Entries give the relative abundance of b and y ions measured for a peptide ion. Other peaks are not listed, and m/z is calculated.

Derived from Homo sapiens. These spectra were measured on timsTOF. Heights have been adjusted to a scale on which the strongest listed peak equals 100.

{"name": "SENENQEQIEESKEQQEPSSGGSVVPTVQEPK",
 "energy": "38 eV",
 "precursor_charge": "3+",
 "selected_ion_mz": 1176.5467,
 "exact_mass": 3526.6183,
 "x": [460.1674, 798.4356, 831.3115, 1083.6045, 1140.6260, 1194.5071, 1228.5930, 1464.6525, 1477.7148],
 "rel": [77, 78, 67, 89, 59, 100, 74, 63, 99],
 "ion": ["b(4)", "y(7)", "b(7)", "y(10)", "y(11)", "b(21)^2", "y(23)^2", "b(27)^2", "y(27)^2"]}

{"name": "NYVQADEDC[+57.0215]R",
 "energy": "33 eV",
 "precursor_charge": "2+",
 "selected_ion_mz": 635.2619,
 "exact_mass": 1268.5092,
 "x": [278.1135, 335.1496, 377.1819, 450.1765, 579.2191, 694.2461, 765.2832, 893.3418, 992.4102],
 "rel": [86, 100, 65, 52, 75, 49, 91, 89, 35],
 "ion": ["b(2)", "y(2)", "b(3)", "y(3)", "y(4)", "y(5)", "y(6)", "y(7)", "y(8)"]}

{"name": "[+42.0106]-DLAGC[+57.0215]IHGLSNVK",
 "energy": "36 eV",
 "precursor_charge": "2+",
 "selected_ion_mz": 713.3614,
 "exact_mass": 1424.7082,
 "x": [246.1812, 271.1288, 342.1660, 399.1874, 447.2562, 559.2181, 560.3402, 617.3617, 754.4206, 809.3610, 866.3825, 867.5047, 979.4666, 1027.5353, 1066.4987, 1084.5568, 1155.5939, 1180.5415, 1279.6100],
 "rel": [78, 85, 80, 90, 57, 38, 100, 90, 46, 62, 26, 53, 57, 21, 48, 31, 24, 26, 31],
 "ion": ["y(2)", "b(2)", "b(3)", "b(4)", "y(4)", "b(5)", "y(5)", "y(6)", "y(7)", "b(7)", "b(8)", "y(8)", "b(9)", "y(9)", "b(10)", "y(10)", "y(11)", "b(11)", "b(12)"]}

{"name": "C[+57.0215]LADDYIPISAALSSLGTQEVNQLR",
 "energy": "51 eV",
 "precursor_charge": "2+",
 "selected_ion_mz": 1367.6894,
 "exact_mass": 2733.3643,
 "x": [288.2030, 530.3045, 575.2130, 629.3729, 738.2763, 851.3604, 987.5218],
 "rel": [77, 57, 47, 100, 58, 46, 38],
 "ion": ["y(2)", "y(4)", "b(5)", "y(5)", "b(6)", "b(7)", "y(8)"]}

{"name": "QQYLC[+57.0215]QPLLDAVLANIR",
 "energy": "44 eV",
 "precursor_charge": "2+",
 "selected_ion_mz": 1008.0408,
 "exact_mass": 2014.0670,
 "x": [420.1878, 473.2831, 533.2719, 586.3671, 685.4355, 693.3025, 756.4727, 821.3610, 871.4996, 984.5837, 1031.4979, 1194.7205, 1259.6089, 1322.7791, 1482.8097],
 "rel": [100, 48, 59, 67, 59, 39, 47, 56, 37, 25, 59, 24, 53, 21, 44],
 "ion": ["b(3)", "y(4)", "b(4)", "y(5)", "y(6)", "b(5)", "y(7)", "b(6)", "y(8)", "y(9)", "b(8)", "y(11)", "b(10)", "y(12)", "y(13)"]}

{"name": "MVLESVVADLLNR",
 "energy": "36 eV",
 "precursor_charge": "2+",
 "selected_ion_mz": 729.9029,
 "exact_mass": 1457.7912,
 "x": [231.1162, 344.2002, 473.2428, 560.2748, 630.3569, 659.3433, 701.3940, 758.4117, 800.4625, 829.4488, 899.5309, 986.5629, 1115.6055, 1228.6896],
 "rel": [79, 65, 37, 30, 67, 24, 69, 37, 100, 34, 30, 36, 55, 36],
 "ion": ["b(2)", "b(3)", "b(4)", "b(5)", "y(5)", "b(6)", "y(6)", "b(7)", "y(7)", "b(8)", "y(8)", "y(9)", "y(10)", "y(11)"]}

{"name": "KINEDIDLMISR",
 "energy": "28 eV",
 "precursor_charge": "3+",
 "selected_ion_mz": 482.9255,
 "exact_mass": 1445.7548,
 "x": [262.1510, 375.2350, 485.2718, 506.2755, 600.2988, 619.3596, 734.3865, 828.4098, 941.4938, 1072.5343],
 "rel": [52, 100, 75, 77, 38, 45, 16, 22, 22, 38],
 "ion": ["y(2)", "y(3)", "b(4)", "y(4)", "b(5)", "y(5)", "y(6)", "b(7)", "b(8)", "b(9)"]}

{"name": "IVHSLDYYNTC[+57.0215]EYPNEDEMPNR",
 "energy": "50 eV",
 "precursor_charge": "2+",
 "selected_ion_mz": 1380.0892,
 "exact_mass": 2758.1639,
 "x": [350.2187, 386.2146, 517.2551, 646.2977, 665.3617, 761.3246, 828.4250, 991.4883, 1004.4102, 1101.4629, 1206.5790],
 "rel": [99, 79, 86, 54, 46, 100, 59, 38, 58, 72, 79],
 "ion": ["b(3)", "y(3)", "y(4)", "y(5)", "b(6)", "y(6)", "b(7)", "b(8)", "y(8)", "y(9)", "b(10)"]}

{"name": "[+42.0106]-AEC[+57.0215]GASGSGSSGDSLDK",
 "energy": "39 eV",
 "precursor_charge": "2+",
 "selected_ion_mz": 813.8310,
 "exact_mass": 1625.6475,
 "x": [262.1397, 375.2238, 403.1282, 460.1497, 462.2558, 531.1868, 577.2828, 618.2188, 634.3043, 675.2403, 721.3363, 762.2723, 808.3683, 865.3898, 952.4218, 1009.4432, 1096.4753, 1167.5125, 1224.5338, 1384.5645, 1480.5493],
 "rel": [69, 62, 59, 47, 49, 100, 74, 84, 94, 47, 56, 55, 52, 63, 19, 94, 35, 47, 56, 18, 25],
 "ion": ["y(2)", "y(3)", "b(3)", "b(4)", "y(4)", "b(5)", "y(5)", "b(6)", "y(6)", "b(7)", "y(7)", "b(8)", "y(8)", "y(9)", "y(10)", "y(11)", "y(12)", "y(13)", "y(14)", "y(15)", "b(16)"]}

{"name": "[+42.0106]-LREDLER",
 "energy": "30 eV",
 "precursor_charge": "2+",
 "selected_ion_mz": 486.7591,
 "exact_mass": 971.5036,
 "x": [304.1616, 312.2030, 417.2456, 532.2725, 556.2725, 661.3151, 669.3566, 798.3992, 817.4163],
 "rel": [82, 57, 78, 41, 100, 59, 55, 63, 26],
 "ion": ["y(2)", "b(2)", "y(3)", "y(4)", "b(4)", "y(5)", "b(5)", "b(6)", "y(6)"]}

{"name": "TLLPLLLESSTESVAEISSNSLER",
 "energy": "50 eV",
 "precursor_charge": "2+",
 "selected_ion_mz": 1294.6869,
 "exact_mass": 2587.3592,
 "x": [304.1616, 538.3599, 618.3206, 651.4440, 705.3526, 764.5280, 792.3846, 893.5706, 905.4687, 980.6027, 1067.6346, 1105.5483, 1291.6488, 1297.7250, 1608.7711],
 "rel": [81, 32, 64, 32, 53, 19, 100, 39, 23, 26, 52, 25, 30, 61, 61],
 "ion": ["y(2)", "b(5)", "y(5)", "b(6)", "y(6)", "b(7)", "y(7)", "b(8)", "y(8)", "b(9)", "b(10)", "y(10)", "y(12)", "b(12)", "y(15)"]}